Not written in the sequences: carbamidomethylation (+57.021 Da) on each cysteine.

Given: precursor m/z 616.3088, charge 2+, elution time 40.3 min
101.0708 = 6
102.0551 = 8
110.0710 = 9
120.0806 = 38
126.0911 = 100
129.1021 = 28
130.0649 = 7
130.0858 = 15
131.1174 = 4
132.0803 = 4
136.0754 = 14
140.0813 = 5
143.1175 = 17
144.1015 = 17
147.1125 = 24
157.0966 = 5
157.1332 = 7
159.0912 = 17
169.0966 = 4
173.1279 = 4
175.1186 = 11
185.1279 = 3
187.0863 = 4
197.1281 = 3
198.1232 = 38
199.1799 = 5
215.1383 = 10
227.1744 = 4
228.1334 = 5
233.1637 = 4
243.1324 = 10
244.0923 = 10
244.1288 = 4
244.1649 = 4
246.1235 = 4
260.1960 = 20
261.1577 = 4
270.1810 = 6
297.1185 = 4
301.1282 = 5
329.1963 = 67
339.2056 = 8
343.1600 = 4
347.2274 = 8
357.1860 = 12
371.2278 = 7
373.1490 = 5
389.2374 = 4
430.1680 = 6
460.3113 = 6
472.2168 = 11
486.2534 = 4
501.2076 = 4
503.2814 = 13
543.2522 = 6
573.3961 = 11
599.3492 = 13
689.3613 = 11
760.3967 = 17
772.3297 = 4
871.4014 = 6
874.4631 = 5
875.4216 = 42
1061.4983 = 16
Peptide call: [+42.0106]-KWDAWNELK
Confidence in the match: 0.85
Also possible: K[+42.0106]WDAWNELK [0.10]
Positional isomers that this scan does not fully resolve.
Modified residues: acetylation on the N-terminus
Formula: C58H82N14O16
Theoretical neutral mass: 1230.6033 Da
Taxon: Homo sapiens
Measured neutral mass: 1230.603 Da
Residues the ladder does not order: none
Ion assignments for the first candidate:
101.0708 = 6 <none>
102.0551 = 8 <imm(E)>
110.0710 = 9 <none>
120.0806 = 38 <none>
126.0911 = 100 <none>
129.1021 = 28 <y1-H2O>
130.0649 = 7 <none>
130.0858 = 15 <y1-NH3>
131.1174 = 4 <none>
132.0803 = 4 <none>
136.0754 = 14 <none>
140.0813 = 5 <none>
143.1175 = 17 <a1>
144.1015 = 17 <none>
147.1125 = 24 <y1>
157.0966 = 5 <none>
157.1332 = 7 <none>
159.0912 = 17 <imm(W)>
169.0966 = 4 <none>
173.1279 = 4 <none>
175.1186 = 11 <none>
185.1279 = 3 <none>
187.0863 = 4 <none>
197.1281 = 3 <none>
198.1232 = 38 <none>
199.1799 = 5 <none>
215.1383 = 10 <none>
227.1744 = 4 <none>
228.1334 = 5 <none>
233.1637 = 4 <none>
243.1324 = 10 <none>
244.0923 = 10 <none>
244.1288 = 4 <none>
244.1649 = 4 <none>
246.1235 = 4 <none>
260.1960 = 20 <y2>
261.1577 = 4 <none>
270.1810 = 6 <none>
297.1185 = 4 <none>
301.1282 = 5 <none>
329.1963 = 67 <a2>
339.2056 = 8 <none>
343.1600 = 4 <none>
347.2274 = 8 <none>
357.1860 = 12 <b2>
371.2278 = 7 <y3-H2O>
373.1490 = 5 <internal WDA>
389.2374 = 4 <y3>
430.1680 = 6 <internal WNE>
460.3113 = 6 <none>
472.2168 = 11 <b3>
486.2534 = 4 <y4-NH3>
501.2076 = 4 <internal AWNE>
503.2814 = 13 <y4>
543.2522 = 6 <b4>
573.3961 = 11 <none>
599.3492 = 13 <none>
689.3613 = 11 <y5>
760.3967 = 17 <y6>
772.3297 = 4 <none>
871.4014 = 6 <none>
874.4631 = 5 <none>
875.4216 = 42 <y7>
1061.4983 = 16 <y8>

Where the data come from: Sample: Homo sapiens. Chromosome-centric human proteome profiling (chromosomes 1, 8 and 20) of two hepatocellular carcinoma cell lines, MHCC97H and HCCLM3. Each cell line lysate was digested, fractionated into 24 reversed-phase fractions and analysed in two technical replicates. The sample: run type: fraction series; strain: MHCC97H; material: cells; health: hepatocellular carcinoma; method: Q Exactive, data-dependent LC-MS/MS. Tandem mass spectra were obtained by HCD.